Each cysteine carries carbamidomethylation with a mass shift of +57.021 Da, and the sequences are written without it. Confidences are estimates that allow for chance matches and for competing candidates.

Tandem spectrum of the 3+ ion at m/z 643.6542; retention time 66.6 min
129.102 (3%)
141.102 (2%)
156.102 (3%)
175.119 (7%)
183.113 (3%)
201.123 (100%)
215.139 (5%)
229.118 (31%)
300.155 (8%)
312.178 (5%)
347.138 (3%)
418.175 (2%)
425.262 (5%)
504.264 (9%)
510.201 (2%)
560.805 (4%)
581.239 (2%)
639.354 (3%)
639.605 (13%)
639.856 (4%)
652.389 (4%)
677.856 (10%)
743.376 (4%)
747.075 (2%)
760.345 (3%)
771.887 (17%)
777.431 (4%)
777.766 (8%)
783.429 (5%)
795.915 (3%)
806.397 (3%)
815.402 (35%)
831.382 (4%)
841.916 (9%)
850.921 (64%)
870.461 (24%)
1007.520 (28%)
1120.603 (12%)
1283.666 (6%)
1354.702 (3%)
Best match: DIASGMAYLHSMNIIHR (prob. 0.99)
Molecular formula: C83H133N25O24S2
Calculated mass: 1927.9397 Da
Mass error: +0.6 ppm
Matched intensity: 85%
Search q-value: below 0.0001
Protein: LIM domain kinase 1 (LIMK1, P53667)
Organism: Homo sapiens
Residues whose order the peaks leave open: D1-I2, N13-I14
Labelled peaks:
m/z 175.119: y1+
m/z 312.178: y2+
m/z 425.262: y3+
m/z 652.389: y5+
m/z 783.429: y6+
m/z 870.461: y7+
m/z 1007.520: y8+
m/z 504.264: y8++
m/z 1120.603: y9+
m/z 560.805: y9++
m/z 1283.666: y10+
m/z 1354.702: y11+
m/z 677.856: y11++
m/z 743.376: y12++
m/z 771.887: y13++
m/z 815.402: y14++
m/z 850.921: y15++
m/z 229.118: b2+
m/z 300.155: b3+
m/z 806.397: y14-H2O++
m/z 841.916: y15-H2O++
m/z 201.123: a2+
m/z 347.138: internal ASGM

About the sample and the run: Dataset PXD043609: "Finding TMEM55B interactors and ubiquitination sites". The sample is from Homo sapiens. The study asks how the lysosomal protein TMEM55B coordinates cellular responses to oxidative stress. GFP-tagged TMEM55B (wild type or the PPXY-motif mutant P66A) was immunoprecipitated from U2OS cells treated with or without sodium arsenite, and the interactors and ubiquitination sites of TMEM55B were identified by mass spectrometry. Protease: trypsin. Spectra from Orbitrap Fusion Lumos, fragmentation method HCD.